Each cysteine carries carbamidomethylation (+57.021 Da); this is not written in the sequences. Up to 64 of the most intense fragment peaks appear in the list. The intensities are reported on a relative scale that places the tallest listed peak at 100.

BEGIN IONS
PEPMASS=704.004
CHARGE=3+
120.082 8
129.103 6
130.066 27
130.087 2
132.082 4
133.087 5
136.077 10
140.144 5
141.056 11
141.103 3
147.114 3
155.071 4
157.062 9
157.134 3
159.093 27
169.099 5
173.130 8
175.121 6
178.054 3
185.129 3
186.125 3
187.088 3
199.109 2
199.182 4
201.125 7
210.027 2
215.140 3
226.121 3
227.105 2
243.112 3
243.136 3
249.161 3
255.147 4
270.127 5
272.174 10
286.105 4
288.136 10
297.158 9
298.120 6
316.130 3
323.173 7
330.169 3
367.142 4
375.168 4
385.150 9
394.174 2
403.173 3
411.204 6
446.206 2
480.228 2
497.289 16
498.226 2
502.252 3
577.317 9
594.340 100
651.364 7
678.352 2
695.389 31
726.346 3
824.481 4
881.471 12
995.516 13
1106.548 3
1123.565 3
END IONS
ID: EWSLESSPAQNWTPPQPR
Estimated confidence: almost certain, 99%
Alternative assignments: none found
PTMs: none
Formula: C94H136N26O30
Monoisotopic mass: 2108.9916 Da
Share of listed intensity explained: 67%
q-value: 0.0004
Organism: Homo sapiens
Observed mass: 2108.990 Da
Residues the ladder does not order: E1-W2, S3-A9, P15-Q16
Annotation:
- 594.34: y5
- 695.39: y6
- 159.09: imm W
- 497.29: y4
- 995.52: y8
- 881.47: y7
- 288.14: a2
- 272.17: y2
- 385.15: b3-H2O
- 297.16: internal PAQ
- 577.32: y5-NH3
- 173.13: internal SL-CO
- 201.13: internal SL
- 323.17: internal PPQ
- 298.12: b2-H2O
- 175.12: y1
- 411.20: internal PAQN
- 169.10: internal PA
- 255.15: y2-NH3
- 375.17: a3
- 316.13: b2
- 243.14: internal LE
- 141.10: internal PA-CO
- 215.14: internal LE-CO
- 243.11: internal QN
- 226.12: internal PQ
- 1106.55: y9-NH3
- 1123.57: y9
- 330.17: internal SLE
- 199.11: internal TP

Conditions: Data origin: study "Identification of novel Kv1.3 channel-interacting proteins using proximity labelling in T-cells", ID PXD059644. The sample material stems from Homo sapiens. Proximity-labelling proteomics to find proteins interacting with the Kv1.3 potassium channel in Jurkat T cells. TurboID was fused to the N or C terminus of Kv1.3, or to a C-terminal fusion lacking the PDZ-binding motif, and stably expressed. Biotinylated proteins (streptavidin pull-down) and whole-cell proteomes were compared with untransduced control cells (n=3 per group). Digestion was done with trypsin. Mass spectrometer: Q Exactive. Fragment m/z values are singly charged equivalents where a charge could be assigned, and as recorded otherwise.